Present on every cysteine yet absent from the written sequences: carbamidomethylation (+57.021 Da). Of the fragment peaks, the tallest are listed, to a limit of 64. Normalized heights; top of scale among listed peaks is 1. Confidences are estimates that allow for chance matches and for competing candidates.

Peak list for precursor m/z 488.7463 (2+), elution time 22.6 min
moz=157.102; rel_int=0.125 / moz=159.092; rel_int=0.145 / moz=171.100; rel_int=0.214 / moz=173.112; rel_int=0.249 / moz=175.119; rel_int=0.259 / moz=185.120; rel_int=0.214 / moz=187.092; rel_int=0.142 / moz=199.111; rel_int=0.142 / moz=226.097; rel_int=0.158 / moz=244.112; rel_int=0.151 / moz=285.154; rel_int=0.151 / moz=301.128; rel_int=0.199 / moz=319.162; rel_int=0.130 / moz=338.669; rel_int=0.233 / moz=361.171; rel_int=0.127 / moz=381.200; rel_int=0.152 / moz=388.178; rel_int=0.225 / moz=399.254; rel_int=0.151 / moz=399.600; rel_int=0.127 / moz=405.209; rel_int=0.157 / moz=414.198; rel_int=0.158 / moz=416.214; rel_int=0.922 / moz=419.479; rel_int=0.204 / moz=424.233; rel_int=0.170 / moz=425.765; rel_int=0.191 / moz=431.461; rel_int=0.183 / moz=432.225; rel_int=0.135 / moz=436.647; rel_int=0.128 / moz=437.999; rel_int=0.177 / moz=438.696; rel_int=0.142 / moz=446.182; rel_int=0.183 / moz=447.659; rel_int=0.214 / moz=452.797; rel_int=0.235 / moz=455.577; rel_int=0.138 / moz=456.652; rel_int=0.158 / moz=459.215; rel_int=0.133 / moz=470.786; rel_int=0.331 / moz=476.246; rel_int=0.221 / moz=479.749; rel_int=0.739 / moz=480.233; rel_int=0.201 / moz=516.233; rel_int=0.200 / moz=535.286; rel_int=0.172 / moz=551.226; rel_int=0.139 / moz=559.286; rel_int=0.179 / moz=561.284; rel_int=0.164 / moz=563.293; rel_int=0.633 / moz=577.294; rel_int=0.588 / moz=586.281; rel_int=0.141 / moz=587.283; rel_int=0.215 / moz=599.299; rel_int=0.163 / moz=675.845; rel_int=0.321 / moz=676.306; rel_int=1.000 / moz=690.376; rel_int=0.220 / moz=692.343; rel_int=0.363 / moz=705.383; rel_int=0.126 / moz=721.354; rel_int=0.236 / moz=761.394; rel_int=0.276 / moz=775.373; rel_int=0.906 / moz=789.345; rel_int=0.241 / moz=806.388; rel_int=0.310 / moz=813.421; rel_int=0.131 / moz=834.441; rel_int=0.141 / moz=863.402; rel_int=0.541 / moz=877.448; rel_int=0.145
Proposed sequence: LGNEFPGSR, probability 99%
Theoretical neutral mass: 975.4774 Da; Precursor mass error: +0.7 ppm; Explained intensity: 18%; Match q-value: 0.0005; From protein: Uncharacterized protein (TGME49_275490, S8EZ80); Location: 1709-1717; Taxon: Toxoplasma gondii; Order not shown by the fragments: F5-S8
Annotated peaks:
moz=157.102; rel_int=0.125; id=? / moz=159.092; rel_int=0.145; id=? / moz=171.100; rel_int=0.214; id=? / moz=173.112; rel_int=0.249; id=? / moz=175.119; rel_int=0.259; id=y1 / moz=185.120; rel_int=0.214; id=? / moz=187.092; rel_int=0.142; id=? / moz=199.111; rel_int=0.142; id=? / moz=226.097; rel_int=0.158; id=? / moz=244.112; rel_int=0.151; id=? / moz=285.154; rel_int=0.151; id=b3 / moz=301.128; rel_int=0.199; id=? / moz=319.162; rel_int=0.130; id=? / moz=338.669; rel_int=0.233; id=? / moz=361.171; rel_int=0.127; id=? / moz=381.200; rel_int=0.152; id=? / moz=388.178; rel_int=0.225; id=? / moz=399.254; rel_int=0.151; id=? / moz=399.600; rel_int=0.127; id=? / moz=405.209; rel_int=0.157; id=? / moz=414.198; rel_int=0.158; id=b4 / moz=416.214; rel_int=0.922; id=? / moz=419.479; rel_int=0.204; id=? / moz=424.233; rel_int=0.170; id=? / moz=425.765; rel_int=0.191; id=? / moz=431.461; rel_int=0.183; id=? / moz=432.225; rel_int=0.135; id=? / moz=436.647; rel_int=0.128; id=? / moz=437.999; rel_int=0.177; id=? / moz=438.696; rel_int=0.142; id=? / moz=446.182; rel_int=0.183; id=? / moz=447.659; rel_int=0.214; id=? / moz=452.797; rel_int=0.235; id=? / moz=455.577; rel_int=0.138; id=? / moz=456.652; rel_int=0.158; id=? / moz=459.215; rel_int=0.133; id=? / moz=470.786; rel_int=0.331; id=? / moz=476.246; rel_int=0.221; id=? / moz=479.749; rel_int=0.739; id=? / moz=480.233; rel_int=0.201; id=precursor-NH3++ / moz=516.233; rel_int=0.200; id=? / moz=535.286; rel_int=0.172; id=? / moz=551.226; rel_int=0.139; id=? / moz=559.286; rel_int=0.179; id=? / moz=561.284; rel_int=0.164; id=? / moz=563.293; rel_int=0.633; id=y5 / moz=577.294; rel_int=0.588; id=? / moz=586.281; rel_int=0.141; id=? / moz=587.283; rel_int=0.215; id=? / moz=599.299; rel_int=0.163; id=? / moz=675.845; rel_int=0.321; id=? / moz=676.306; rel_int=1.000; id=? / moz=690.376; rel_int=0.220; id=? / moz=692.343; rel_int=0.363; id=y6 / moz=705.383; rel_int=0.126; id=? / moz=721.354; rel_int=0.236; id=? / moz=761.394; rel_int=0.276; id=? / moz=775.373; rel_int=0.906; id=? / moz=789.345; rel_int=0.241; id=y7-NH3 / moz=806.388; rel_int=0.310; id=y7 / moz=813.421; rel_int=0.131; id=? / moz=834.441; rel_int=0.141; id=? / moz=863.402; rel_int=0.541; id=y8 / moz=877.448; rel_int=0.145; id=?

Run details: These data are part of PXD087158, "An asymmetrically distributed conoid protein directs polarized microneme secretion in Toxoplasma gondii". Species sampled: Toxoplasma gondii ME49. Sample details: extract: streptavidin enrichment of biotinylated proteins, in-gel tryptic digest. The proteins underwent trypsin digestion.